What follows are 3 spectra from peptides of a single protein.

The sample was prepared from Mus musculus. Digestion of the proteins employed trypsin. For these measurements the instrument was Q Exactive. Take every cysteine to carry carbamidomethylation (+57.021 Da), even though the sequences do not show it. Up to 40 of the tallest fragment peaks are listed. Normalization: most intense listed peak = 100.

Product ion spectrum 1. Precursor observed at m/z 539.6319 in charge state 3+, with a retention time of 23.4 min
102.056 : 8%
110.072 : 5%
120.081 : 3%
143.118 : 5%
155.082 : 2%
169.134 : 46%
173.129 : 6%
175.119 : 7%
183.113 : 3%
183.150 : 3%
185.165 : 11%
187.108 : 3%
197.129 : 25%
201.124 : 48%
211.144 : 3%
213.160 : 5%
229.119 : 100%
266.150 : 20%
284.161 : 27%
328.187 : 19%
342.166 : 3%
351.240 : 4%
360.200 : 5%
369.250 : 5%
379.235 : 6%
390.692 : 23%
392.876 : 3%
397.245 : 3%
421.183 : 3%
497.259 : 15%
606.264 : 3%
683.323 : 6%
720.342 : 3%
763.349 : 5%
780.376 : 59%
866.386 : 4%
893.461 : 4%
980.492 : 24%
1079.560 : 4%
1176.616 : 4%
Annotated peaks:
175.119: y1
360.200: y3
497.259: y4
683.323: y6
342.166: y6 2+
780.376: y7
390.692: y7 2+
893.461: y8
980.492: y9
1079.560: y10
1176.616: y11
229.119: b2
328.187: b3
763.349: y7-NH3
201.124: a2
155.082: int. PG
169.134: int. PV-CO
183.150: int. LP-CO
185.165: int. VL-CO
187.108: int. VS
197.129: int. PV
211.144: int. LP
213.160: int. VL
266.150: int. PVS-H2O
284.161: int. PVS
397.245: int. LPVS
421.183: int. PGEH
606.264: int. PGEHGQ
102.056: imm(E)
110.072: imm(H)
Interpretation: VEVLPVSLPGEHGQR
P(correct): 99%
Close rivals: none in contention

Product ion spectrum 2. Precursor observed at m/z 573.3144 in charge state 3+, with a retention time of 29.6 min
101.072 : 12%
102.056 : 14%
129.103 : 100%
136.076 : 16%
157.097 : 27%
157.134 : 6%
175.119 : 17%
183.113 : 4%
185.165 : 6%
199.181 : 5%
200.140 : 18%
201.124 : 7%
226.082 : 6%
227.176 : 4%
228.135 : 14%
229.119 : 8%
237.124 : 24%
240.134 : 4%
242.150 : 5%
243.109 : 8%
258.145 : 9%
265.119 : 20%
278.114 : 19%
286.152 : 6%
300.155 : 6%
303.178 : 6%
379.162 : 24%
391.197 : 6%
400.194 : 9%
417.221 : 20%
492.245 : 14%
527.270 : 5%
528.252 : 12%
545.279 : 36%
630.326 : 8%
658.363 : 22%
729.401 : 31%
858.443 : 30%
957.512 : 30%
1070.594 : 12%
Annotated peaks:
175.119: y1
303.178: y2
417.221: y3
545.279: y4
658.363: y5
729.401: y6
858.443: y7
957.512: y8
1070.594: y9
157.097: b2
258.145: b3
286.152: y2-NH3
400.194: y3-NH3
527.270: y4-H2O
528.252: y4-NH3
240.134: b3-H2O
630.326: b6-H2O
129.103: a2
183.113: int. VT-H2O
199.181: int. II-CO
200.140: int. NI-CO
201.124: int. VT
227.176: int. II
228.135: int. NI
229.119: int. VE
237.124: int. TY-CO
242.150: int. LQ
243.109: int. QN
265.119: int. TY
278.114: int. YN
300.155: int. VEA
379.162: int. TYN
391.197: int. YNI
492.245: int. TYNI
101.072: imm(Q)
102.056: imm(E)
136.076: imm(Y)
Interpretation: GVTYNIIVEALQNQR
P(correct): 99%
Close rivals: none in contention

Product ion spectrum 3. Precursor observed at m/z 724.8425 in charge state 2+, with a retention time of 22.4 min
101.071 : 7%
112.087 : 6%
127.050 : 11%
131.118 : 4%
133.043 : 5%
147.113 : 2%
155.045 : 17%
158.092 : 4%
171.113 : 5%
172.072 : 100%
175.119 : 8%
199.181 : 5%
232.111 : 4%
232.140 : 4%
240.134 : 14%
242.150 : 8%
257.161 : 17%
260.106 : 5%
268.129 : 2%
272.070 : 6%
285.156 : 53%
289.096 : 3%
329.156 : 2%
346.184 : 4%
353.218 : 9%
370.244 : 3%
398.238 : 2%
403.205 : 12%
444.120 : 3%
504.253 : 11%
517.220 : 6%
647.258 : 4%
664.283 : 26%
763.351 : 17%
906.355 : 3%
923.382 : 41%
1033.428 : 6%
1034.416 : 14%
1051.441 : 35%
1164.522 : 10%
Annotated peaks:
175.119: y1
232.140: y2
346.184: y3
403.205: y4
504.253: y5
664.283: y6
763.351: y7
923.382: y8
1051.441: y9
1164.522: y10
172.072: b2
285.156: b3
398.238: b4
158.092: y1-NH3
329.156: y3-NH3
647.258: y6-NH3
906.355: y8-NH3
1033.428: y9-H2O
1034.416: y9-NH3
517.220: y9-H2O 2+
155.045: b2-NH3
268.129: b3-NH3
257.161: a3
370.244: a4
232.111: int. CV-CO
242.150: int. LQ
260.106: int. CV
289.096: int. QC
101.071: imm(Q)
112.087: imm(R-NH3)
133.043: imm(C(cam))
Interpretation: GNLLQCVCTGNGR
P(correct): 99%
Close rivals: none in contention

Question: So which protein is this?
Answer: Fibronectin (Fn1, P11276).